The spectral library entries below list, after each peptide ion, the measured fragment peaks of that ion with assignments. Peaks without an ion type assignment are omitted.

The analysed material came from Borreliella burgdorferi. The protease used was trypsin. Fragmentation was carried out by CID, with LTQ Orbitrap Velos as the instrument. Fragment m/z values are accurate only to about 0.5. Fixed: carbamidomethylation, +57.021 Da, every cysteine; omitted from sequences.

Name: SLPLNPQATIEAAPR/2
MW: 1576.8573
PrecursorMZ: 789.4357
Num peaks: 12
325.3 5 y3-H2O+
507.3 2 b5-H2O+
543.3 2 y5+
689.6 100 y13++
722.5 2 a7+
739.6 3 y7-H2O+
757.5 4 y7+
780.6 10 prec-H2O++
1053.5 28 y10+
1054.6 12 y10+ isotope
1167.6 6 y11+
1168.6 3 y11+ isotope
Confidence in the match: 99%

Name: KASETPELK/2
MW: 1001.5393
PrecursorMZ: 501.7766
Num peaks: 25
147.2 4 y1+
183.1 3 b2-NH3+
200.2 4 b2+
242.2 8 y2-H2O+
260.2 52 y2+
371.3 7 y3-H2O+
389.2 7 y3+
399.2 4 b4-NH3+
416.3 6 b4+
486.3 13 y4+
487.2 4 y4+ isotope
492.6 57 prec-H2O++
517.3 7 b5+
587.3 14 y5+
588.4 4 y5+ isotope
716.4 4 y6+
725.4 9 b7-H2O+
743.4 100 b7+
744.4 27 b7+ isotope
803.4 49 y7+
804.4 17 y7+ isotope
838.5 4 b8-H2O+
856.5 19 b8+
874.4 66 y8+
875.5 28 y8+ isotope
Confidence in the match: 99%

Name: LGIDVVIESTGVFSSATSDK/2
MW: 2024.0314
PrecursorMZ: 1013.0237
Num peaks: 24
608.4 2 y6+
695.3 8 y7+
839.6 6 b8+
840.7 2 b8+ isotope
842.5 15 y8+
843.5 6 y8+ isotope
908.6 2 b9-H2O+
941.6 8 y9+
998.5 22 y10+
1004.2 100 prec-H2O++
1084.7 3 b11+
1099.6 9 y11+
1100.6 4 y11+ isotope
1165.6 2 b12-H2O+
1183.5 10 b12+
1184.6 3 b12+ isotope
1186.5 19 y12+
1187.7 11 y12+ isotope
1315.6 16 y13+
1316.8 6 y13+ isotope
1428.9 9 y14+
1429.7 5 y14+ isotope
1527.7 7 y15+
1557.8 3 b16-H2O+
Confidence in the match: 99%